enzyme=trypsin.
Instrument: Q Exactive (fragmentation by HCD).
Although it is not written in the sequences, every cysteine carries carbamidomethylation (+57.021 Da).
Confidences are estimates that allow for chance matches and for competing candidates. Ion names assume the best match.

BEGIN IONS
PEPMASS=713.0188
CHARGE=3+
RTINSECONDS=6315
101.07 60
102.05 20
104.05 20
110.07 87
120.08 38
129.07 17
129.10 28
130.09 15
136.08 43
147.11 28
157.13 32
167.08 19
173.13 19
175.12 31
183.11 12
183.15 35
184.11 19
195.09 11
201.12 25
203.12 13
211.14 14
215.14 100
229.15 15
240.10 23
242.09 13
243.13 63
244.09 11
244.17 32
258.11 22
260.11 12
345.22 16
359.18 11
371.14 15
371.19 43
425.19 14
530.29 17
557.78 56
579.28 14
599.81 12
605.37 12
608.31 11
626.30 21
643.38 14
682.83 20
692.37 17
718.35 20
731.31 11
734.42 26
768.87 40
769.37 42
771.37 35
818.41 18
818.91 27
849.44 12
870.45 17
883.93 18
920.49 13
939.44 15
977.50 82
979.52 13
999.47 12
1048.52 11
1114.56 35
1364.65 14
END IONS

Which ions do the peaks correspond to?
mz,ion
175.12,y1+ +R
345.22,y3+ +GL
605.37,y5+ +FI
734.42,y6+ +E
849.44,y7+ +D
920.49,y8+ +A
977.50,y9+ +G
1114.56,y10+ +H
557.78,y10++
1364.65,y12+ +SY
682.83,y12++
718.35,y13++ +A
768.87,y14++ +T
818.41,y15++ +V
883.93,y16++ +M
243.13,b2+ +IE
371.19,b3+ +Q
939.44,y17-NH3++
215.14,a2+
129.07,internal-GA
173.13,internal-VT-CO
183.11,internal-VT-H2O
195.09,internal-HG
201.12,internal-VT
240.10,internal-EQ-H2O
244.09,internal-GAD
258.11,internal-EQ
260.11,internal-QM
359.18,internal-QMV
101.07,imm. Q
102.05,imm. E
104.05,imm. M
110.07,imm. H
120.08,imm. F
136.08,imm. Y
769.37,y14++ iso1
818.91,y15++ iso1

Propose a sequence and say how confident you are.
  IEQMVTASYHGADEFIGLR, probability 99%

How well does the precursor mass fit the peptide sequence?
Compared with the calculated m/z (713.0176), the error amounts to +1.7 ppm.